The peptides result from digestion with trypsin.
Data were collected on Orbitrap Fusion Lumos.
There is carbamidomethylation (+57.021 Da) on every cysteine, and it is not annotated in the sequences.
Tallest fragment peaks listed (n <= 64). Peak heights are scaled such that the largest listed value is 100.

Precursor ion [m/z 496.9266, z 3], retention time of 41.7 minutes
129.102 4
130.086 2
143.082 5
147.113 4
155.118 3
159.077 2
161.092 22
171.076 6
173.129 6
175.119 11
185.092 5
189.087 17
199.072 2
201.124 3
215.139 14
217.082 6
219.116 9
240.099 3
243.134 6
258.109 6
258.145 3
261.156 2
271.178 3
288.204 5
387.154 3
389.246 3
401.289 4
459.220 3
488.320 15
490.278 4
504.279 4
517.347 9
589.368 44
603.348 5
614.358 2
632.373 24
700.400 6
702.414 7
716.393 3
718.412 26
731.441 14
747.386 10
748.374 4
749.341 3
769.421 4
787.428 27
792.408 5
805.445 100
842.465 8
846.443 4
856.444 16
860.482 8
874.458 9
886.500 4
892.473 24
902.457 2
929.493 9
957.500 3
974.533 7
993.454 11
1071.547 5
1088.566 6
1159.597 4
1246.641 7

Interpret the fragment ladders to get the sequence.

Precursor at m/z 496.9266 and 3+, hence neutral mass 1487.758 Da.

The y ladder begins at 19.018 (water plus a proton) and is read from the C-terminus:
y1 147.113: +128.095 = K
y? 517.347: +370.234 = a stretch that the mass alone does not identify
y? 632.373: +115.026 = D
y? 731.441: +99.068 = V
y? 860.482: +129.041 = E
y? 974.533: +114.051 = N
y? 1088.566: +114.033 = N
y? 1159.597: +71.031 = A
y? 1246.641: +87.044 = S
Difference between MH+ and the last y ion: 242.12 = maybe E + L/I, or K + N; order not shown

Partial sequence: {242.12}SANNEVD{370.234}K.

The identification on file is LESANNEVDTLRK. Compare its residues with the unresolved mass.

- LE: calculated 242.127, observed 242.12
- TLR: calculated 370.233, observed 370.234
Calculated mass 1487.758 Da; observed 1487.758 Da.

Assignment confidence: 99%
Peak identities: y1-H2O (129.102), y1-NH3 (130.086), y1 (147.113), a2 (215.139), b2 (243.134), y4 (517.347), y5-H2O (614.358), y5 (632.373), y6 (731.441), y7-H2O (842.465), y7 (860.482), y8-NH3 (957.500), y8 (974.533), y9-NH3 (1071.547), y9 (1088.566), y10 (1159.597), y11 (1246.641)
Probable co-eluting peptide: TSSETSLIR (2+, m/z 497.26): y1 (175.119), b2 (189.087), y2 (288.204), y3 (401.289), y4 (488.320), y5 (589.368), y6 (718.412), y7 (805.445), y8 (892.473)